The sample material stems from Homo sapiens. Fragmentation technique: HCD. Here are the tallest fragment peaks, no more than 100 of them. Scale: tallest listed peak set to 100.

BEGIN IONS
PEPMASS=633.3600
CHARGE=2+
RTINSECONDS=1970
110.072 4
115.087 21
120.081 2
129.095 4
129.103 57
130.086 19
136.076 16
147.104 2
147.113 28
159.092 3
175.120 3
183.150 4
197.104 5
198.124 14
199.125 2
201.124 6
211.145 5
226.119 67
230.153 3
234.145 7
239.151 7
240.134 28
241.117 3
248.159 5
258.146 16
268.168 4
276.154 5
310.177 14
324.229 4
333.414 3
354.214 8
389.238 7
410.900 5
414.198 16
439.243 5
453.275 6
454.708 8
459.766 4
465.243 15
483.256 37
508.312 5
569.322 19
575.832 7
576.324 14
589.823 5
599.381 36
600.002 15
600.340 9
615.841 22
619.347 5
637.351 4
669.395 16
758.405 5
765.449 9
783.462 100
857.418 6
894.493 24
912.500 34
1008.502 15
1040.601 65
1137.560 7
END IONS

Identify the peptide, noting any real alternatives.
PQKEPSPLLEK
Assignment confidence: 99%

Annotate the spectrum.
147.11 [y1]; 276.15 [y2]; 389.24 [y3]; 599.38 [y5]; 783.46 [y7]; 912.50 [y8]; 1040.60 [y9]; 226.12 [b2]; 354.21 [b3]; 483.26 [b4]; 439.24 [b8^2+]; 129.10 [y1-H2O]; 130.09 [y1-NH3]; 258.15 [y2-H2O]; 765.45 [y7-H2O]; 894.49 [y8-H2O]; 575.83 [y10-H2O^2+]; 576.32 [y10-NH3^2+]; 465.24 [b4-H2O]; 198.12 [a2]; 183.15 [int(PL-CO)]; 211.15 [int(PL)]; 324.23 [int(PLL)]; 453.28 [int(PLLE)]; 508.31 [int(PSPLL)]